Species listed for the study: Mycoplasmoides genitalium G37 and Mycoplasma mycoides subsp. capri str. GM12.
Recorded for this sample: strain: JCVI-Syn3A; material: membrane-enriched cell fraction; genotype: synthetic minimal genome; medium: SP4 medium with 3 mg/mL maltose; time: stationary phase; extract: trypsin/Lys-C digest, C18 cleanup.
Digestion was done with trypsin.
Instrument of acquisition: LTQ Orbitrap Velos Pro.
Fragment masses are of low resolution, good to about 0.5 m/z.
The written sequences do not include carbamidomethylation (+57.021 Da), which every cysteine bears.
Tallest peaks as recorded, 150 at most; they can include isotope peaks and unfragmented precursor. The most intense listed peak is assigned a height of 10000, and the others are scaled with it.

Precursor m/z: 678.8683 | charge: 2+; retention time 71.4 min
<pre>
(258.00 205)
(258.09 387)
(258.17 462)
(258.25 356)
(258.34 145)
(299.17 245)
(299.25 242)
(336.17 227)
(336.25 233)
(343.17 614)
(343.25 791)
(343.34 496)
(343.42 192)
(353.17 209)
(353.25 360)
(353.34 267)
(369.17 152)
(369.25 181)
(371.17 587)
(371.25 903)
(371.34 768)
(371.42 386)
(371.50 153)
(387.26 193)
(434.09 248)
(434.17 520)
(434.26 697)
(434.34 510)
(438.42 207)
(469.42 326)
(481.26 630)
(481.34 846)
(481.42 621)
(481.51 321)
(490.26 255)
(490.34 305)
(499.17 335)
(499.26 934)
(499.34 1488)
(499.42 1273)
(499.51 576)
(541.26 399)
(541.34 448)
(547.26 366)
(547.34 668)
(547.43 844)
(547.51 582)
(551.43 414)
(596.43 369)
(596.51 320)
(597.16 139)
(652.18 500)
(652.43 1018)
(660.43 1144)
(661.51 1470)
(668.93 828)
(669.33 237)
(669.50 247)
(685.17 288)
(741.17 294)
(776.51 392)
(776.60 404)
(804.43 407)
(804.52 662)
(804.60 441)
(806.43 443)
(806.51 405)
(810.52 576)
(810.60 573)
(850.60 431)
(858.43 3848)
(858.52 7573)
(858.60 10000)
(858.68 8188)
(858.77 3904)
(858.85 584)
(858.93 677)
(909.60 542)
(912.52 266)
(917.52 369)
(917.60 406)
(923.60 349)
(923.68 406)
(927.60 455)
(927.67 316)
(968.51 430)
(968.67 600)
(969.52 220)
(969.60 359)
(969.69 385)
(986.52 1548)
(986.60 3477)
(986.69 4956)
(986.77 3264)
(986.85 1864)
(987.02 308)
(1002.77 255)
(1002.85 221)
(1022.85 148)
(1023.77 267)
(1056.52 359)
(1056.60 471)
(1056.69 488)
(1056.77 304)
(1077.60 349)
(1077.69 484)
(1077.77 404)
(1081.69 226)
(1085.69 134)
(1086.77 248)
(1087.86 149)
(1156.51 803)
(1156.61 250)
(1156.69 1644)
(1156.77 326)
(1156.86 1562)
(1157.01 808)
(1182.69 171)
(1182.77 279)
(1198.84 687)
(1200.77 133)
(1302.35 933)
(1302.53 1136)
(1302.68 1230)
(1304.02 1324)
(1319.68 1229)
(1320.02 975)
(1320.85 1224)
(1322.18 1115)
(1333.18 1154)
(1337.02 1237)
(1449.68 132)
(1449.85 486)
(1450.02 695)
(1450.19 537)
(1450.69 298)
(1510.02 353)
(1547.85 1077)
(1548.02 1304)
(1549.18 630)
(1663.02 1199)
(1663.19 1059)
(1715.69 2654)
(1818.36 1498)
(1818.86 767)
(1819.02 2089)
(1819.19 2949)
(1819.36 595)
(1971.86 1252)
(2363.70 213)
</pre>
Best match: SLGIQPDVIVCR
Probability correct: 0.85
Not ruled out: other, 0.15
Precursor mass error: -0.8 ppm
Bond coverage: 9 of 11
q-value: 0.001
From protein: CTP synthase (pyrG, Q6MUA3)
Protein positions: 201-212
Termini: one end was not made by the enzyme
Stretches of unproven order: S1-L2, D7-V8
Peak identities: b3 at 258.17, a4 at 343.25, b4-H2O at 353.25, b4 at 371.25, y3 at 434.26, b5-H2O at 481.34, b5 at 499.34, y4 at 547.43, b6 at 596.43, b8 at 810.52, y7 at 858.60, b9 at 923.68, y8-H2O at 968.67, y8 at 986.69, b10 at 1022.85, y9-H2O at 1081.69, y10 at 1156.69, b11 at 1182.77